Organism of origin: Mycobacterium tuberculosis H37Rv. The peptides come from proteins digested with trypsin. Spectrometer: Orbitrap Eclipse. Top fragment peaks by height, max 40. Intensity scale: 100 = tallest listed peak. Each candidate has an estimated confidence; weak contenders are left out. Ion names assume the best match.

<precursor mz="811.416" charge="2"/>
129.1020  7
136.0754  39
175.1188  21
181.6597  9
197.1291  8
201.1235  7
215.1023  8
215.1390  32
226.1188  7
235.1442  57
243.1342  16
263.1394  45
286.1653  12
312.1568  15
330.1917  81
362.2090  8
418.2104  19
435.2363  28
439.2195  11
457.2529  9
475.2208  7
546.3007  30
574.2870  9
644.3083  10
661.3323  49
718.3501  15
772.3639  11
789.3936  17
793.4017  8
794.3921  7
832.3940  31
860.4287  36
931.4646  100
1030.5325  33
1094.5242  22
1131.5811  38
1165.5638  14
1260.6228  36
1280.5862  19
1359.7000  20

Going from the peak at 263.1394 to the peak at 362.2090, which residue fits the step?
Difference 99.0696, in line with valine (V) (residue mass 99.0684).

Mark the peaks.
y1 = 175.1188, y3 = 435.2363, y5 = 661.3323, y6 = 789.3936, y7 = 860.4287, y8 = 931.4646, y9 = 1030.5325, y10 = 1131.5811, y11 = 1260.6228, y12 = 1359.7000, b2 = 263.1394, b3 = 362.2090, y3-17 = 418.2104, y5-17 = 644.3083, y6-17 = 772.3639, b5-18 = 574.2870, a2 = 235.1442, TV internal = 201.1235, QP internal = 226.1188, immonium Y = 136.0754

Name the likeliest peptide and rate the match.
- VYVETVAAQPEPYR: 0.99

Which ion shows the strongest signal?
The ion observed at m/z 931.4646 is y8. It represents the last 8 residues (AAQPEPYR), charge 1+.

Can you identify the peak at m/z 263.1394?
The annotation at m/z 263.1394 is b2, which stands for the first 2 residues (VY), charge 1+.

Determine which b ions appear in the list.
b2 and b3.